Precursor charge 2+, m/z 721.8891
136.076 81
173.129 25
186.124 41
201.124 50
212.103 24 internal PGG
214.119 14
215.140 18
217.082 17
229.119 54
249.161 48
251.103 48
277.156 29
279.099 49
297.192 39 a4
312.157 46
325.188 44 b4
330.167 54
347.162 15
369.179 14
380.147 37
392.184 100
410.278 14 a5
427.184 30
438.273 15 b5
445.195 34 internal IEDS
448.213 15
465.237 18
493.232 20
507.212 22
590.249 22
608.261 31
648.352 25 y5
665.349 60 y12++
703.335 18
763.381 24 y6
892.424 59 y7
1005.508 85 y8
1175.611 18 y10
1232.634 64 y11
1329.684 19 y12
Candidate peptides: {"IPGGIIEDSC(pam)VLR": "likely"}
Neutral mass: 1441.764 Da

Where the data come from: Sample species: Homo sapiens. Experimental condition: strain: HEK-293T; material: cells; genotype: Flag empty vector; treatment: anti-Flag immunoprecipitation; time: 48 h after transfection; extract: Flag M2-agarose pull-down, SDS-PAGE. Digestion was done with trypsin. Instrument: Orbitrap Fusion Lumos (fragmentation by HCD).